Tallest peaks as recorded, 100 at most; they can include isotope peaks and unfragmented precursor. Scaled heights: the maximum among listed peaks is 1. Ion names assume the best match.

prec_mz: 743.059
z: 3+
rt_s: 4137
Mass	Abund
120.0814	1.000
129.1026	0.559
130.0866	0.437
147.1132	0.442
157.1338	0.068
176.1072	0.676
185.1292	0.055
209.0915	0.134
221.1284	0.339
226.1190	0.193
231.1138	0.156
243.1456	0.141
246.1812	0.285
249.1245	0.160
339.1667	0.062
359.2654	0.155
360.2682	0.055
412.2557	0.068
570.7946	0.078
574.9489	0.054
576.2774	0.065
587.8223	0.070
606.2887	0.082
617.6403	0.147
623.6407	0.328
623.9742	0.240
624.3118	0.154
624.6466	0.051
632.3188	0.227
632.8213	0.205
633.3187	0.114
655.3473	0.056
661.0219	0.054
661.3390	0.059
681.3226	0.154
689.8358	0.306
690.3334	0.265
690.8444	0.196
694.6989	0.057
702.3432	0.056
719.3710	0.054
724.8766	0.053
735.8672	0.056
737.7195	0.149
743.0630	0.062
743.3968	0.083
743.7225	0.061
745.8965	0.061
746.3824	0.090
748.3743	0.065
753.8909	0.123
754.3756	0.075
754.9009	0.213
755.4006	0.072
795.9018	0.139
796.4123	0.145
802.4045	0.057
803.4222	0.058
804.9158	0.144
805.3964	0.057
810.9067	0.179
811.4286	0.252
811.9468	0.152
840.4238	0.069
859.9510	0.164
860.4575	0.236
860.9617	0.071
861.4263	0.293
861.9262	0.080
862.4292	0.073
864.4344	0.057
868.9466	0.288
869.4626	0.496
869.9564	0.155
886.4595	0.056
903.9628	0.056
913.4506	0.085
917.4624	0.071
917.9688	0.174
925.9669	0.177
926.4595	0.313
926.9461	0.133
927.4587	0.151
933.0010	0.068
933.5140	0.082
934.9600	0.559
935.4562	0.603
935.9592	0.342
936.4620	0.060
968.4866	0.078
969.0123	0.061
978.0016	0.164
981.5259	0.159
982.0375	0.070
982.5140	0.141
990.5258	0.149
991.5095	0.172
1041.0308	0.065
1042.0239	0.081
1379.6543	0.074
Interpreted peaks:
ion	m/z
y1	147.1132
y2	246.1812
y3	359.2654
y8	840.4238
y15²⁺	754.9009
y17²⁺	868.9466
y18²⁺	933.0010
b2	249.1245
b5	606.2887
b6	719.3710
b18²⁺	934.9600
b19²⁺	991.5095
b20²⁺	1041.0308
y1-H2O	129.1026
y1-NH3	130.0866
y13-NH3²⁺	661.3390
y15-H2O²⁺	745.8965
y15-NH3²⁺	746.3824
y17-H2O²⁺	859.9510
y17-NH3²⁺	860.4575
y19-NH3²⁺	981.5259
b2-H2O	231.1138
b6-NH3	702.3432
b18-H2O²⁺	925.9669
b18-NH3²⁺	926.4595
a2	221.1284
parent³⁺	743.0630
internal IA-CO	157.1338
internal IA	185.1292
internal NK	243.1456
internal IVAQ	412.2557
Imm-F	120.0814
y3 iso1	360.2682
parent³⁺ iso1	743.3968
y15²⁺ iso1	755.4006
y17-NH3²⁺ iso1	860.9617
b18²⁺ iso1	935.4562
b18²⁺ iso2	935.9592
b18²⁺ iso3	936.4620
Candidate sequences:
* FTNKDIVAQIVSASIAGDIVK and a calcium ion in place of two protons (+37.947 Da), position not fixed by the fragments (prob. 25%)
* another sequence or form (prob. 75%)
Observed mass: 2226.155 Da

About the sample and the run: The origin of the sample is Arabidopsis thaliana. The sample: material: seedlings, 3 days old; strain: Col-0; genotype: pACTIN2::FLAG-eL18y transgenic; extract: anti-FLAG immunoprecipitate; method: in-gel digest, nanoLC-MS/MS Q Exactive. Proteolytic enzyme: trypsin. For these spectra the fragmentation method was HCD.